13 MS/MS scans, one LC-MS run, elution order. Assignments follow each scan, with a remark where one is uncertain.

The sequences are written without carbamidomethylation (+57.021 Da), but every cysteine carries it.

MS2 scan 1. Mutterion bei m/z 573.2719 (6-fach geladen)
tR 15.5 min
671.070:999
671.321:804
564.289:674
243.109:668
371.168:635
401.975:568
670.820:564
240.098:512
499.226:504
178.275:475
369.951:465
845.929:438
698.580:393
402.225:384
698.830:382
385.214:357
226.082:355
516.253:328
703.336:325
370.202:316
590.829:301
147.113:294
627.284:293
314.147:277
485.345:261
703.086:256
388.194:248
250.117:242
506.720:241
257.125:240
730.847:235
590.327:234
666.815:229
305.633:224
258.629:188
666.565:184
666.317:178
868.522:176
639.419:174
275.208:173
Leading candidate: NQQQQQGNNHTNGTGHPGNQDSSHTQGPPLKK
Reliability: 90%
Marked peaks:
- y16+++, 564.289
- b2, 243.109
- b3, 371.168
- b4, 499.226
- y16++, 845.929
- b2-NH3, 226.082
- y11++ isotope, 590.829
- y1, 147.113
- b5, 627.284
- internal QQG, 314.147
- y4, 485.345
- y11++, 590.327
- y8, 868.522
- y6, 639.419
- y2, 275.208

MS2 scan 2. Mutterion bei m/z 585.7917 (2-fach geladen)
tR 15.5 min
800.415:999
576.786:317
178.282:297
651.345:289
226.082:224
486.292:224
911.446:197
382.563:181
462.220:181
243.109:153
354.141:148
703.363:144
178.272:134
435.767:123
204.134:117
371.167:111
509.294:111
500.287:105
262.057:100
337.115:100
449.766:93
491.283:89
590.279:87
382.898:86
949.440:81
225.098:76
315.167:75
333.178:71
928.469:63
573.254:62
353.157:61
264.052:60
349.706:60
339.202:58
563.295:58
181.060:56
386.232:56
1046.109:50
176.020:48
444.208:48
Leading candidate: QNQPLQEEGK
Reliability: 99%
Marked peaks:
- y7, 800.415
- precursor-H2O++, 576.786
- b2-NH3, 226.082
- y8-NH3, 911.446
- y4, 462.220
- b2, 243.109
- b3-NH3, 354.141
- y6, 703.363
- y2, 204.134
- b3, 371.167
- y5, 590.279
- b8-H2O, 949.440
- b2-H2O, 225.098
- y3-H2O, 315.167
- y3, 333.178
- y8, 928.469
- y5-NH3, 573.254
- b3-H2O, 353.157
- internal QPL, 339.202
- b5-H2O, 563.295
- y4-H2O, 444.208

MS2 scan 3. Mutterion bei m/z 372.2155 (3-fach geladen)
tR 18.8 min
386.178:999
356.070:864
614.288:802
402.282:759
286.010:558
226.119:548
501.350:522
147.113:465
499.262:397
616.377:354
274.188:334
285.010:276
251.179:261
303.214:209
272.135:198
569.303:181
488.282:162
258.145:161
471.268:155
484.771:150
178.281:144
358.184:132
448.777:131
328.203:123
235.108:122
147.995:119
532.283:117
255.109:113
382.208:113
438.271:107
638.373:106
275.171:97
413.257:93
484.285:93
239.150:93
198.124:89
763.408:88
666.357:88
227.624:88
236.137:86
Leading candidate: DRNLDVVRK
Reliability: 99%
Marked peaks:
- b3, 386.178
- b5, 614.288
- y3, 402.282
- y4, 501.350
- y1, 147.113
- b4, 499.262
- y5, 616.377
- y4++, 251.179
- y2, 303.214
- b2, 272.135
- a4, 471.268
- b8++, 484.771
- a3, 358.184
- b2-NH3, 255.109

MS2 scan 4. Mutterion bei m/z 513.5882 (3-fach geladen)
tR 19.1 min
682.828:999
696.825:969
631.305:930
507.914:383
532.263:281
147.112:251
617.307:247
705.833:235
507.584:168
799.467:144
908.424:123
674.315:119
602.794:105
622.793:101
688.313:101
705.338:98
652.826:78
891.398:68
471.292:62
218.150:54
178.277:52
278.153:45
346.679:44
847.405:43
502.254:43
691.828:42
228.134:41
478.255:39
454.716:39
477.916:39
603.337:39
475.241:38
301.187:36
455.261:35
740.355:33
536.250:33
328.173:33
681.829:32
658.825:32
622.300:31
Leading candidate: RNGFGVSERSNGMK
Reliability: 99%
Marked peaks:
- y13-H2O++, 682.828
- b13++, 696.825
- b12++, 631.305
- precursor-NH3+++, 507.914
- b5, 532.263
- y1, 147.112
- precursor-H2O+++, 507.584
- y8, 908.424
- b11++, 602.794
- b12-NH3++, 622.793
- b13-NH3++, 688.313
- y8-NH3, 891.398
- y2, 278.153
- y6++, 346.679
- b8, 847.405
- b9++, 502.254
- y13++, 691.828
- y8++, 454.716
- b4, 475.241
- y5, 536.250
- b3, 328.173
- b12-H2O++, 622.300

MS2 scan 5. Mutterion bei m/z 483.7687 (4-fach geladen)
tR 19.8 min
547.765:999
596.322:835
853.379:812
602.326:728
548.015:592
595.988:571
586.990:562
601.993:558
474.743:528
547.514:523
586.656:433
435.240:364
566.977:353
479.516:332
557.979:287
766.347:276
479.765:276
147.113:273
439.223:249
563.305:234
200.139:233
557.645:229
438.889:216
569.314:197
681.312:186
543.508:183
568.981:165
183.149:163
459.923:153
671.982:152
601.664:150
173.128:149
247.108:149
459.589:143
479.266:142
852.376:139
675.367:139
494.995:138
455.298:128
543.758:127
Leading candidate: NLGPSRRSPGTPRPPGASK
Reliability: 60%
Marked peaks:
- b18+++ isotope, 596.322
- b18+++, 595.988
- b17+++, 566.977
- precursor-NH3++++, 479.516
- precursor-NH3++++ isotope, 479.765
- y1, 147.113
- a2, 200.139
- y17+++ isotope, 569.314
- y17+++, 568.981
- b13+++ isotope, 459.923
- b13+++, 459.589
- precursor-H2O++++, 479.266

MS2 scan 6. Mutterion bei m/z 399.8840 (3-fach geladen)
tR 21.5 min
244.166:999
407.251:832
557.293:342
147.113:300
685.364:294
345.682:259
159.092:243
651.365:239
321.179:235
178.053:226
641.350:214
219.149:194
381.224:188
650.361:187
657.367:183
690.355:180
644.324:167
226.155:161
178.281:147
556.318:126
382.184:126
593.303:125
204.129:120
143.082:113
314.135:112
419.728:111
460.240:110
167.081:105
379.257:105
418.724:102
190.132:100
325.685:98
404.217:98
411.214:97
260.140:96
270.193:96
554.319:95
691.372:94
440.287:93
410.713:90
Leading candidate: RIHFSPSEPK
Reliability: 99%
Marked peaks:
- y2, 244.166
- b3, 407.251
- y5, 557.293
- y1, 147.113
- b5++, 321.179
- b5, 641.350
- y6, 644.324
- y2-H2O, 226.155
- b3++, 204.129
- internal PSE, 314.135
- y4, 460.240
- a3, 379.257
- b7-H2O++, 404.217
- b2, 270.193
- b4, 554.319

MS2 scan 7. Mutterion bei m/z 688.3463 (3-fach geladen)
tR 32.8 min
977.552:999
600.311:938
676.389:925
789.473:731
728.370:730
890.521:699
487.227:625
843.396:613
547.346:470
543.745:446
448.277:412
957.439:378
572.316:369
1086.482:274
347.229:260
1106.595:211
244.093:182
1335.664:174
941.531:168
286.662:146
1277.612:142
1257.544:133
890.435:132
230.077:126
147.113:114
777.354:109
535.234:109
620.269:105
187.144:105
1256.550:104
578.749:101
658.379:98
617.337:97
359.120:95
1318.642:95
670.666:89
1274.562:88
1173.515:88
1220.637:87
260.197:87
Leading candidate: DRTNIQDNESTLEVTSLK
Reliability: 99%
Marked peaks:
- y9, 977.552
- b5, 600.311
- y6, 676.389
- y7, 789.473
- b6, 728.370
- y8, 890.521
- b4, 487.227
- b7, 843.396
- y5, 547.346
- b9++, 543.745
- y4, 448.277
- b8, 957.439
- a5, 572.316
- b9, 1086.482
- y3, 347.229
- y10, 1106.595
- internal QD, 244.093
- y12, 1335.664
- b11-NH3, 1257.544
- internal DN, 230.077
- y1, 147.113
- b9-NH3++, 535.234
- b11-H2O, 1256.550
- b10-NH3++, 578.749
- y6-H2O, 658.379
- internal DNE, 359.120
- y12-NH3, 1318.642
- b11, 1274.562
- b10, 1173.515
- y11, 1220.637
- y2, 260.197

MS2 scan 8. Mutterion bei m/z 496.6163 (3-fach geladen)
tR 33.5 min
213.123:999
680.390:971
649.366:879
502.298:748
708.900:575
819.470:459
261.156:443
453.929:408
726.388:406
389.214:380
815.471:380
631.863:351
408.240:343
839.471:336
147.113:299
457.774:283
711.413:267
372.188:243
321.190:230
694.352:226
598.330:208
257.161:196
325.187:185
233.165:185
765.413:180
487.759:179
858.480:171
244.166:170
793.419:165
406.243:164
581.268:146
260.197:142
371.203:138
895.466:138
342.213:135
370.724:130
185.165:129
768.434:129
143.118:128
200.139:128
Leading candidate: AGPSRTVGLFLQGGK
Reliability: 99%
Marked peaks:
- y13++, 680.390
- y6, 649.366
- y5, 502.298
- y14++, 708.900
- y8, 819.470
- y3, 261.156
- y13+++, 453.929
- b8, 726.388
- y4, 389.214
- y12++, 631.863
- b9, 839.471
- y1, 147.113
- y4-NH3, 372.188
- internal PSRTVG, 598.330
- y6++, 325.187
- y4-H2O, 371.203

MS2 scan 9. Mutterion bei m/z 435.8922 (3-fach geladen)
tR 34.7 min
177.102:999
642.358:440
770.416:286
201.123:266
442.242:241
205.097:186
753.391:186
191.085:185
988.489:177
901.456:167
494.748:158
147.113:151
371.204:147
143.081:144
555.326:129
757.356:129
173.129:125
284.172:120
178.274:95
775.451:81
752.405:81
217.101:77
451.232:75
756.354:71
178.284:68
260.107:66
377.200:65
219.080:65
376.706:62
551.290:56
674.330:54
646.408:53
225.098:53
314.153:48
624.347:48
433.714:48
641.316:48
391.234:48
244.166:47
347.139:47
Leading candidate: GFLSMQSLASHK
Reliability: 99%
Marked peaks:
- a2, 177.102
- y6, 642.358
- y7, 770.416
- internal LS, 201.123
- y4, 442.242
- b2, 205.097
- y7-NH3, 753.391
- internal SM-CO, 191.085
- y9, 988.489
- y8, 901.456
- y9++, 494.748
- y1, 147.113
- y3, 371.204
- y5, 555.326
- internal LS-CO, 173.129
- y2, 284.172
- y7-H2O, 752.405
- y8++, 451.232
- internal MQ, 260.107
- y7-NH3++, 377.200
- internal SM, 219.080
- y7-H2O++, 376.706
- y10++, 551.290
- internal SH, 225.098
- y6-H2O, 624.347
- internal SMQ, 347.139

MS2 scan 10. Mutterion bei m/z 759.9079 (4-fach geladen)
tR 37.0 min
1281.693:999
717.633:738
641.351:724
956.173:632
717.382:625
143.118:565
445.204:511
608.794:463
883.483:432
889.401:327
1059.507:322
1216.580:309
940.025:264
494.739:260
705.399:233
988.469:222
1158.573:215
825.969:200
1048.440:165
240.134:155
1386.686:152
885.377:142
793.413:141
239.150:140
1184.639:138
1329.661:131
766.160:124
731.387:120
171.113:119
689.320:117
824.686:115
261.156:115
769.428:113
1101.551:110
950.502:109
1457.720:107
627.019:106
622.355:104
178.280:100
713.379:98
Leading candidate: GLPTGRSSTSDVLDIQKPPLSHQTFLNK
Reliability: 90%
Marked peaks:
- y11, 1281.693
- y11++, 641.351
- y26+++, 956.173
- b21+++, 717.382
- a2, 143.118
- y15++, 883.483
- b11, 1059.507
- y16++, 940.025
- y12++, 705.399
- b12, 1158.573
- y14++, 825.969
- b14, 1386.686
- y10, 1184.639
- b2, 171.113
- y2, 261.156
- y13++, 769.428
- y16+++, 627.019
- y5, 622.355

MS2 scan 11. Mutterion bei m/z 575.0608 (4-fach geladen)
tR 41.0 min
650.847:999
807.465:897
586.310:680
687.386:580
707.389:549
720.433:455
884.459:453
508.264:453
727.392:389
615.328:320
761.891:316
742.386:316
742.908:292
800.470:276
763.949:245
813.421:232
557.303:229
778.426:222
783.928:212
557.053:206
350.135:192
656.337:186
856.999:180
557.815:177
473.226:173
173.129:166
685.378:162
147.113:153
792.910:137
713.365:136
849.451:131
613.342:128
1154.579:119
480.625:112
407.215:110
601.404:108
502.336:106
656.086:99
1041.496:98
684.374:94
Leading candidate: GQRASLEAAIADAEQRGELAIK
Reliability: 90%
Marked peaks:
- y12++, 650.847
- y13++, 707.389
- b9, 884.459
- y11++, 615.328
- b7, 742.386
- y14++, 742.908
- b8, 813.421
- y15++, 778.426
- b19+++, 656.337
- y10++, 557.815
- y1, 147.113
- b6, 613.342
- b8++, 407.215

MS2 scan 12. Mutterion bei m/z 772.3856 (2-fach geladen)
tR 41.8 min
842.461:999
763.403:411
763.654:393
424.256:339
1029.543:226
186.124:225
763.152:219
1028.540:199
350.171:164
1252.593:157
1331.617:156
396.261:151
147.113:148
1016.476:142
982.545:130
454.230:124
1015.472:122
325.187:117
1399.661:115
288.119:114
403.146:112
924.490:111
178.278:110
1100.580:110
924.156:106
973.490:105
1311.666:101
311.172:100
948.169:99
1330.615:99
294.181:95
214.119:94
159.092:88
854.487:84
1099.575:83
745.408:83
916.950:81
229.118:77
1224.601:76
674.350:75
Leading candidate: LDSEAWPGALDIEK
Reliability: 90%
Marked peaks:
- y8, 842.461
- y9 isotope, 1029.543
- y9, 1028.540
- y1, 147.113
- internal PGALD, 454.230
- internal SEA, 288.119
- internal DSEA, 403.146
- y10 isotope, 1100.580
- imm W, 159.092
- y10, 1099.575
- y7, 745.408
- b2, 229.118

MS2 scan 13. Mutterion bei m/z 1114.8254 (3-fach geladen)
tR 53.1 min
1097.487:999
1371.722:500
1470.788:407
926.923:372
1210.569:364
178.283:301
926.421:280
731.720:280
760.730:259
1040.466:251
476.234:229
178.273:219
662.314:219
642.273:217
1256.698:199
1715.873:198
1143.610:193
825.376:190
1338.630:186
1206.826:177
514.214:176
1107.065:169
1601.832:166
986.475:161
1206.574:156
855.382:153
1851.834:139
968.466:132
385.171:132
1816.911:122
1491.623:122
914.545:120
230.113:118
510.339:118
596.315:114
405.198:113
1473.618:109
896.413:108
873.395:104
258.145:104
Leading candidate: EASLEGGASAICESEPGTEEGAIGGSAYWAEEK
Reliability: 90%
Marked peaks:
- y10, 1097.487
- y18++ isotope, 926.923
- y11, 1210.569
- y18++, 926.421
- y9, 1040.466
- y4, 476.234
- y5, 662.314
- y6, 825.376
- y13, 1338.630
- internal PGTEE, 514.214
- b11, 986.475
- b10-H2O, 855.382
- y18, 1851.834
- b11-H2O, 968.466
- internal EPGT, 385.171
- b15, 1491.623
- internal ASA, 230.113
- y3, 405.198
- b15-H2O, 1473.618
- y7, 896.413
- b10, 873.395
- y2-H2O, 258.145

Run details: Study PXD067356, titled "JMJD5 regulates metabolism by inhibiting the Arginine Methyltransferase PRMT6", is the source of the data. Organisms in this study: Homo sapiens and Mus musculus. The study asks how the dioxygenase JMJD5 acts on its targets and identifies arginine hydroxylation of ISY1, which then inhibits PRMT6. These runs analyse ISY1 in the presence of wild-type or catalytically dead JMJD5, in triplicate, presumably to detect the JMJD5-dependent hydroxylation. Experimental condition: genotype: JMJD5 catalytically dead mutant. Proteins were cut into peptides with trypsin. Run on Orbitrap Fusion Lumos, fragmented with HCD.